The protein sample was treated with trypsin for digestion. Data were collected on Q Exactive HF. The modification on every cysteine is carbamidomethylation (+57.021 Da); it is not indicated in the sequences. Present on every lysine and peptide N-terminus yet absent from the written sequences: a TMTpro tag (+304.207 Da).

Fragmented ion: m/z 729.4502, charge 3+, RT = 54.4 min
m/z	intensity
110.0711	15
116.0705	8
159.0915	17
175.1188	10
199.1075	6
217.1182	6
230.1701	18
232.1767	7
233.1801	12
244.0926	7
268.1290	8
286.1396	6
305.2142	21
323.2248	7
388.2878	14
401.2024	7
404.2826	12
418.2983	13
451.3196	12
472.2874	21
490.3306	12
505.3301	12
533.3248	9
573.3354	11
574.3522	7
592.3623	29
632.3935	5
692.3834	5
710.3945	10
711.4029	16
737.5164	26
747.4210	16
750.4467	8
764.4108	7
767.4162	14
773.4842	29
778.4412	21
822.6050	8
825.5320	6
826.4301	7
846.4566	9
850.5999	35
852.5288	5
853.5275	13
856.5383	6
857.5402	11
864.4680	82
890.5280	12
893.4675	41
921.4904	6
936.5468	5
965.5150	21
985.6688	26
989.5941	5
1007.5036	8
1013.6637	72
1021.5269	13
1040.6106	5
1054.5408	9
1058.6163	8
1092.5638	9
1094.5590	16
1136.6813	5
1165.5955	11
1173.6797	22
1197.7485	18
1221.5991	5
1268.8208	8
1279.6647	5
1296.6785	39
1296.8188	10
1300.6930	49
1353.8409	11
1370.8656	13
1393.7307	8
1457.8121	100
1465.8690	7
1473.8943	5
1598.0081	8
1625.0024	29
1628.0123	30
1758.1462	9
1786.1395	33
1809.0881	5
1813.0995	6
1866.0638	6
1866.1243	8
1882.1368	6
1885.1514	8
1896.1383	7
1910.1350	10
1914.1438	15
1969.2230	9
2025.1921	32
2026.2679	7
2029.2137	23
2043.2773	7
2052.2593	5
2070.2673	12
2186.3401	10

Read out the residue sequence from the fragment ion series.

The precursor, m/z 729.4502 with charge state 3+, has neutral mass 2185.329 Da.

y series, read from the C-terminus, beginning at water plus a proton (19.018):
y1 116.0705: +97.0527 = P
y2 217.1182: +101.0477 = T
y4 401.2024: +184.0842 = a gap consistent with P + S
y6 890.5280: +489.3256 = a gap consistent with G + K(+304.21)
y7 989.5941: +99.0661 = V
y9 1173.6797: +184.0856 = a gap consistent with P + S
Subtracting the last y ion from MH+: 1012.66 = a gap of unknown composition

Starting from a proton (1.007), the b series reads from the N-terminus:
b1 737.5164: +736.5091 = K(+304.21) with the terminal +304.21
b2 850.5999: +113.0835 = L/I
b3 1013.6637: +163.0638 = Y
b5 1197.7485: +184.0848 = a gap consistent with P + S
b6 1296.8188: +99.0703 = V
b7 1353.8409: +57.0221 = G
b8 1786.1395: +432.2986 = K(+304.21)

These steps get as far as KLY[184.0848 Da]VGK[184.0842 Da]TP, leaving the gaps open. L stands for leucine or isoleucine, which have the same mass.

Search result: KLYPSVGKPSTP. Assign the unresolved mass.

Gap 184.0848 -> PS (184.085)
Gap 184.0842 -> PS (184.085)
Whole peptide: calculated 2185.329 Da, measured 2185.329.

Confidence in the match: 99%
Fragment assignments: b_3 at 1013.6637 | b_2 at 850.5999 | b_8 at 1786.1395 | internal-PSVGK at 773.4842 | a_3 at 985.6688 | b_1 at 737.5164 | y_9 at 1173.6797 | cleaved tag at 305.2142 | b_5 at 1197.7485 | y_6 at 890.5280 | b_7 at 1353.8409 | precursor at 2186.3401 | b_6 at 1296.8188 | a_8 at 1758.1462 | a_6 at 1268.8208 | y_1 at 116.0705 | y_8-H2O at 1058.6163 | a_2 at 822.6050 | y_4 at 401.2024 | y_3-H2O at 286.1396 | y_2 at 217.1182 | y_2-H2O at 199.1075 | y_7 at 989.5941